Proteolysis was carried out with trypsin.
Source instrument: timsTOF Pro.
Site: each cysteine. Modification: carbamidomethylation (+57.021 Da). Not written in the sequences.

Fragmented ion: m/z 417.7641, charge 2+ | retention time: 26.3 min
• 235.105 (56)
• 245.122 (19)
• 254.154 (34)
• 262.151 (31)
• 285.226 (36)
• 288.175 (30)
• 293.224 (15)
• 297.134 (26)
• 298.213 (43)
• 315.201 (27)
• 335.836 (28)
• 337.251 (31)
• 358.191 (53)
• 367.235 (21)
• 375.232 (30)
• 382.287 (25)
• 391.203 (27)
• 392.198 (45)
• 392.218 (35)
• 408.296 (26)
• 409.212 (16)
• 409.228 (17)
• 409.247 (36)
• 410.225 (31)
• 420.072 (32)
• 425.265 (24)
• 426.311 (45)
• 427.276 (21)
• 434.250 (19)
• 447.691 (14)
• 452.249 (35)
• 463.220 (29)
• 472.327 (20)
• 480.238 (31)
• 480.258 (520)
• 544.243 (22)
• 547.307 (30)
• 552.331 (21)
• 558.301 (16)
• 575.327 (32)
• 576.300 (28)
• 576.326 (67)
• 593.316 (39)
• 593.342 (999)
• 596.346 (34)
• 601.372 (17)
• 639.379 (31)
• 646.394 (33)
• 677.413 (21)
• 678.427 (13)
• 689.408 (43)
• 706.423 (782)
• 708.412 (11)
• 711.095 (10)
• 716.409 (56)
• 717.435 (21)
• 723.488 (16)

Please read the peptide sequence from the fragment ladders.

Precursor (2+) at m/z 417.7641: neutral mass 833.514 Da.

From a start of water plus a proton (19.018), the y ions read from the C-terminal end:
y2 262.151: +243.133 = possibly D + K, or R + S
y3 409.212: +147.061 = F
y4 480.258: +71.046 = A
y5 593.342: +113.084 = L/I
y6 706.423: +113.081 = L/I
Interval from the last y ion to the full peptide (MH+): 128.10 = K

Combined: KLLAF[gap 243.133]. These steps give only the mass of each gap. Each L may be isoleucine.

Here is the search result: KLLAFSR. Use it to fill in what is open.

The gap of 243.133 is SR, calculated 243.133.
Calculated mass 833.512 Da; observed 833.514 Da.

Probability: 99%
Peak identities:
ion	m/z
y5+	593.342
y6+	706.423
y4+	480.258
y3-NH3+	392.198
b4+	426.311
internal LLA	298.213
y6-NH3+	689.408
parent-NH3++	409.247
y5-H2O+	575.327
y2+	262.151
y3-H2O+	391.203
b4-H2O+	408.296
y2-NH3+	245.122
y3+	409.212